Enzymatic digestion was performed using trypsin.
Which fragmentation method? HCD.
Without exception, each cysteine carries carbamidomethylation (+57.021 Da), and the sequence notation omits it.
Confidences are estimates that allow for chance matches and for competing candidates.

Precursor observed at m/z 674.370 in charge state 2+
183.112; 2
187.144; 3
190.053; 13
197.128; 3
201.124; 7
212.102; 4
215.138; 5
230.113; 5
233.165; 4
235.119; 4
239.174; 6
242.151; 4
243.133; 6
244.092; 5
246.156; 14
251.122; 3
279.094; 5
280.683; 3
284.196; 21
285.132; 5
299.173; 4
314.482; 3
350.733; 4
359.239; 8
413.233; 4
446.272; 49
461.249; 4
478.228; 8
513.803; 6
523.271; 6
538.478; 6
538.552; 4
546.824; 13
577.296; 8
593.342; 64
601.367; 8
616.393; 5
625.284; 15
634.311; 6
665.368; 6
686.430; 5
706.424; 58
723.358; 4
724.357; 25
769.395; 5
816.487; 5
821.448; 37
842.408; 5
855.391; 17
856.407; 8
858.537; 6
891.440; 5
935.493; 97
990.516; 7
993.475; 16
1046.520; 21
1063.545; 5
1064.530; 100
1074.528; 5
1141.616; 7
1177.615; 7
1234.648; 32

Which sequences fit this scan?
LGLQ(deam)NDLFSLAR - 0.99

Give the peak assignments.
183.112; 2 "internal SL-H2O"
187.144; 3 "unassigned"
190.053; 13 "unassigned"
197.128; 3 "unassigned"
201.124; 7 "internal SL"
212.102; 4 "unassigned"
215.138; 5 "internal LQ(deam)-CO"
230.113; 5 "unassigned"
233.165; 4 "unassigned"
235.119; 4 "unassigned"
239.174; 6 "unassigned"
242.151; 4 "unassigned"
243.133; 6 "internal LQ(deam)"
244.092; 5 "internal Q(deam)N"
246.156; 14 "y2"
251.122; 3 "unassigned"
279.094; 5 "unassigned"
280.683; 3 "unassigned"
284.196; 21 "b3"
285.132; 5 "unassigned"
299.173; 4 "unassigned"
314.482; 3 "unassigned"
350.733; 4 "unassigned"
359.239; 8 "y3"
413.233; 4 "b4"
446.272; 49 "y4"
461.249; 4 "unassigned"
478.228; 8 "unassigned"
513.803; 6 "unassigned"
523.271; 6 "unassigned"
538.478; 6 "unassigned"
538.552; 4 "unassigned"
546.824; 13 "unassigned"
577.296; 8 "unassigned"
593.342; 64 "y5"
601.367; 8 "unassigned"
616.393; 5 "unassigned"
625.284; 15 "b6-NH3"
634.311; 6 "unassigned"
665.368; 6 "precursor-H2O²⁺"
686.430; 5 "unassigned"
706.424; 58 "y6"
723.358; 4 "unassigned"
724.357; 25 "unassigned"
769.395; 5 "unassigned"
816.487; 5 "unassigned"
821.448; 37 "y7"
842.408; 5 "unassigned"
855.391; 17 "unassigned"
856.407; 8 "unassigned"
858.537; 6 "unassigned"
891.440; 5 "unassigned"
935.493; 97 "y8"
990.516; 7 "unassigned"
993.475; 16 "unassigned"
1046.520; 21 "y9-H2O"
1063.545; 5 "unassigned"
1064.530; 100 "y9"
1074.528; 5 "unassigned"
1141.616; 7 "unassigned"
1177.615; 7 "y10"
1234.648; 32 "y11"

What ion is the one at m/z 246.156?
The peak at m/z 246.156 is y2: the last 2 residues (AR), charge 1+.

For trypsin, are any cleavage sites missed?
No.

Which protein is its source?
Puromycin-sensitive aminopeptidase (NPEPPS, P55786), residues 616 to 627.

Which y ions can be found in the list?
y2, y3, y4, y5, y6, y7, y8, y9, y10 and y11.